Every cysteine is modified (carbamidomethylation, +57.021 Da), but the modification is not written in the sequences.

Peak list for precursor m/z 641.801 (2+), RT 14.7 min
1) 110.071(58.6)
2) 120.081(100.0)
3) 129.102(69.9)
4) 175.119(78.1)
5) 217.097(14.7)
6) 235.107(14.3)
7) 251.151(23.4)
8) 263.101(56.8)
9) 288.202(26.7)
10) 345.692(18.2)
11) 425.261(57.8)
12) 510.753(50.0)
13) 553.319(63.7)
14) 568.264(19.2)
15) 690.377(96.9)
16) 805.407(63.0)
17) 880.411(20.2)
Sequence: FDSQDHQHLR, very high, 99%
Modifications: none; Explained intensity: 87%; Bond coverage: 8 of 9; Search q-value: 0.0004; Source protein: Galactose-1-phosphate uridylyltransferase (DPMN_111030, A0A9D4QNF8); Protein positions: 18-27; Precursor neutral mass: 1281.587 Da
What each peak is:
175.119: y1
288.202: y2
425.261: y3
553.319: y4
690.377: y5
345.692: y5++
805.407: y6
510.753: y8++
568.264: y9++
263.101: b2
235.107: a2
251.151: internal HL
110.071: imm. H
120.081: imm. F

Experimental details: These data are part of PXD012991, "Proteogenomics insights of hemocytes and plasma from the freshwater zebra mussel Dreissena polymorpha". The sample derives from Dreissena polymorpha. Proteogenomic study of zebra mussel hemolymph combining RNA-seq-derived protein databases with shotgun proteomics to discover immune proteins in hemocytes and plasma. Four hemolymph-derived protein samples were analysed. Digestion enzyme: trypsin. Instrument for these spectra: Q Exactive.